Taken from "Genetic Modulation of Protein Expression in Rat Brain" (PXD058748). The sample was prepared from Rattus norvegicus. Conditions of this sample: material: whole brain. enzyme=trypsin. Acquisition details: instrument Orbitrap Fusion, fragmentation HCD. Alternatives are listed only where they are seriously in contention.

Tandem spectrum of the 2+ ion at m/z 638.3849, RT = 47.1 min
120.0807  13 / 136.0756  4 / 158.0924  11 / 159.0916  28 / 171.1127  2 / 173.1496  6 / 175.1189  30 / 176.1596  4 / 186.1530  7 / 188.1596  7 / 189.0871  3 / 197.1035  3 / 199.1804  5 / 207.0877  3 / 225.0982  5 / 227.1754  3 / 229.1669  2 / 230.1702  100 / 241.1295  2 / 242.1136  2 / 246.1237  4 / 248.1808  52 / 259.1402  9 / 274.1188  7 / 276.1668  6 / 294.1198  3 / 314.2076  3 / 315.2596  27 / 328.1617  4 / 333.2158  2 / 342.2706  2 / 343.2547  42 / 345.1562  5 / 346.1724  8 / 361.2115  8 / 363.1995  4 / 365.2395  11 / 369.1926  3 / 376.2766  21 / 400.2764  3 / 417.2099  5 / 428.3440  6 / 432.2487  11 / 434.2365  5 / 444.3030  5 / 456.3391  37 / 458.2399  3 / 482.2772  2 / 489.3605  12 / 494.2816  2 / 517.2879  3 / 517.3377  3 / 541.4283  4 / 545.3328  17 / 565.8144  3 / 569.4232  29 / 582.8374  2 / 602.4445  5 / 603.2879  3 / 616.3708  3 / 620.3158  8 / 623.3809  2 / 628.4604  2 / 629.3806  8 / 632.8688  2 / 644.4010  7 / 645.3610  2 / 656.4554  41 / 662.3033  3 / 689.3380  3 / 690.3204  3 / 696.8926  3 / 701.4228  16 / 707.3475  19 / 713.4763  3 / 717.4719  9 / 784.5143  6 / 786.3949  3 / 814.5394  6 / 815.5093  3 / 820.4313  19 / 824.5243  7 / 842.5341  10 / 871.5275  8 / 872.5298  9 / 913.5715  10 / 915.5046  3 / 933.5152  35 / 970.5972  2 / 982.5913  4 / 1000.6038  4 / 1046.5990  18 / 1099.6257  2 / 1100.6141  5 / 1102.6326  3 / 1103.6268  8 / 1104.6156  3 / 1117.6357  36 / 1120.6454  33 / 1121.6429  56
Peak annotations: 175.12 -> y1 +R, 276.17 -> y2 +T, 363.20 -> y3 +S, 434.24 -> y4 +A, 620.32 -> y5 +W, 707.35 -> y6 +S, 820.43 -> y7 +I, 933.52 -> y8 +L, 343.25 -> b1 +[+229.1629]-L, 456.34 -> b2 +L, 569.42 -> b3 +I, 656.46 -> b4 +S, 842.53 -> b5 +W, 913.57 -> b6 +A, 1000.60 -> b7 +S, 158.09 -> y1-NH3, 259.14 -> y2-NH3, 346.17 -> y3-NH3, 417.21 -> y4-NH3, 603.29 -> y5-NH3, 689.34 -> y6-H2O, 690.32 -> y6-NH3, 915.50 -> y8-H2O, 824.52 -> b5-H2O, 982.59 -> b7-H2O, 315.26 -> a1, 428.34 -> a2, 541.43 -> a3, 628.46 -> a4, 814.54 -> a5, 629.38 -> parent-H2O 2+, 189.09 -> int ST, 199.18 -> int LI-CO, 227.18 -> int LI, 246.12 -> int SW-CO, 274.12 -> int SW, 314.21 -> int LIS, 345.16 -> int SWA, 458.24 -> int ISWA, 159.09 -> immonium W, 230.17 -> intact tag
Match: [+229.1629]-LLISWASTR
Posterior probability: 99%
PTMs: a TMT 6/10/11-plex tag on the N-terminus
Monoisotopic mass: 1274.7550 Da
Precursor mass error: +0.2 ppm
Explained intensity: 54%
Precursor neutral mass: 1274.755 Da
Residues whose order the peaks leave open: none